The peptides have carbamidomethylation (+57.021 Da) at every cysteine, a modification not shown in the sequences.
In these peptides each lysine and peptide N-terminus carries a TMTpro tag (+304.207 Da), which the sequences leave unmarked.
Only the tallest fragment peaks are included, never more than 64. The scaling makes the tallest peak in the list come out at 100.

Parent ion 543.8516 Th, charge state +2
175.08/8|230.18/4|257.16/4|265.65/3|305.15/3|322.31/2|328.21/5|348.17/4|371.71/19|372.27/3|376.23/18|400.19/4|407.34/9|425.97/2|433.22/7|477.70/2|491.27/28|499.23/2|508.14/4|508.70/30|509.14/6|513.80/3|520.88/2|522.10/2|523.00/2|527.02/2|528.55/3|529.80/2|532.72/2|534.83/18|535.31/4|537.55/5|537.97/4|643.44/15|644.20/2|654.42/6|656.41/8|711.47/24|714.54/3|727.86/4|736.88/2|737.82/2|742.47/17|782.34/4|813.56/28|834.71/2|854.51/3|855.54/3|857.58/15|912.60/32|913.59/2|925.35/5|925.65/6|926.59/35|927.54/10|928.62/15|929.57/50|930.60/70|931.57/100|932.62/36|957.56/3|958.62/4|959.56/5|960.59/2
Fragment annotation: b7 = 912.60, b6 = 813.56, y7 = 711.47, b1 = 376.23, precursor-18^2+ = 534.83, b5 = 742.47, b4 = 643.44, y1 = 175.08, b2 = 433.22, y6 = 654.42, a1 = 348.17, y2-17 = 257.16, b7 13C = 913.59
Likeliest peptide: AGPLVAVR
Estimated confidence: confident, 98%
Mods: only the fixed ones; Chemical formula: C43[13C]7H88N12[15N]2O12; Precursor mass error: +0.4 ppm; Matched intensity: 25%; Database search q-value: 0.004; Species: Streptomyces formicae

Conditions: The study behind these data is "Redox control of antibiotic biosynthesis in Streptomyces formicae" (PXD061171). Sampled organism(s): Streptomyces formicae. The sample: material: whole-cell biomass; medium: SFM agar; time: 5 days growth. Protein digestion was performed with trypsin. Instrument = Orbitrap Eclipse; fragmentation = CID. The fragment scans are low resolution (about ±0.5 m/z).